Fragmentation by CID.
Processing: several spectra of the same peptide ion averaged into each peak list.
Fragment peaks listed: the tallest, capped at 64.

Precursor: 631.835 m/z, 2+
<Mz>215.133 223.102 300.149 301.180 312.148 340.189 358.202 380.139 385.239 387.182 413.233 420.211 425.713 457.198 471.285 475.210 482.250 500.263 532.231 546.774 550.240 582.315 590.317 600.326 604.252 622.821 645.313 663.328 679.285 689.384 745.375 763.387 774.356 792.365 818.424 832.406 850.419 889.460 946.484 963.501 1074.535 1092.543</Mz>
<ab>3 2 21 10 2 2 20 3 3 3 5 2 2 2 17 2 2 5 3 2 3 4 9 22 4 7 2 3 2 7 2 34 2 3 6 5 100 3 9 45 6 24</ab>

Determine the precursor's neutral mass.
Take the m/z, subtract 1.00728, multiply what remains by 2, and you get 1261.655 Da.

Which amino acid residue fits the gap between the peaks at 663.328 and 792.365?
Here the gap is 129.037, a match for glutamate (E) with its residue mass of 129.043.

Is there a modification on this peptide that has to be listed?
The answer is no.

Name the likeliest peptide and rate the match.
GLEISYELGPGK, probability 99%

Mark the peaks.
300.149 b3; 301.180 y3; 340.189 y4-H2O; 358.202 y4; 380.139 internal-SYE; 385.239 a4; 413.233 b4; 425.713 y8++; 471.285 y5; 482.250 y9++; 500.263 b5; 546.774 y10++; 582.315 y6-H2O; 600.326 y6; 622.821 p-H2O++; 645.313 b6-H2O; 663.328 b6; 745.375 y7-H2O; 763.387 y7; 774.356 b7-H2O; 792.365 b7; 832.406 y8-H2O; 850.419 y8; 963.501 y9; 1074.535 y10-H2O; 1092.543 y10